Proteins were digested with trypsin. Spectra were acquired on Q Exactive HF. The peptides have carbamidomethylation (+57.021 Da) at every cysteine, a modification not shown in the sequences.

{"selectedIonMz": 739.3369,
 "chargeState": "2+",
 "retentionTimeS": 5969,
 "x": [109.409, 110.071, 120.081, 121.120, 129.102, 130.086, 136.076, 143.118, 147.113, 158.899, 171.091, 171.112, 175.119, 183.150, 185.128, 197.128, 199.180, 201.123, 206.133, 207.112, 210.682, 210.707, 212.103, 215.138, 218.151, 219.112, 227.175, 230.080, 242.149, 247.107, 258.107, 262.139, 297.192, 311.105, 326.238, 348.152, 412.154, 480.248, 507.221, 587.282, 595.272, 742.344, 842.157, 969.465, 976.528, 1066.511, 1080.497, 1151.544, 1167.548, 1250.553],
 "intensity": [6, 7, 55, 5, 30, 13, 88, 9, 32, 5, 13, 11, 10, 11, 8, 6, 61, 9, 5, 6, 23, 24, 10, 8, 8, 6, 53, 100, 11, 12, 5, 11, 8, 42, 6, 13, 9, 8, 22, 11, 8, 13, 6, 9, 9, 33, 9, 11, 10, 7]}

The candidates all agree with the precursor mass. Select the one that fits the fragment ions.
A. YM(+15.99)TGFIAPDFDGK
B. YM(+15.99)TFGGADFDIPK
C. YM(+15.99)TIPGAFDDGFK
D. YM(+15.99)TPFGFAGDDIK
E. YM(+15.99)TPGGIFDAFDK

E (YM(+15.99)TPGGIFDAFDK). Matched b and y ions: 5 for A, 5 for B, 5 for C, 6 for D and 9 for E.

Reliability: secure, 99%
Ion assignments: {"120.081": "F immonium", "129.102": "y1-H2O+", "130.086": "y1-NH3+", "136.076": "Y immonium", "147.113": "y1+", "212.103": "PGG internal", "247.107": "b2-CH4SO+", "262.139": "y2+", "311.105": "b2+", "348.152": "b3-CH4SO+", "412.154": "b3+", "480.248": "y4+", "587.282": "PGGIFD internal", "595.272": "y5+", "742.344": "y6+", "969.465": "y9+", "1066.511": "y10+"}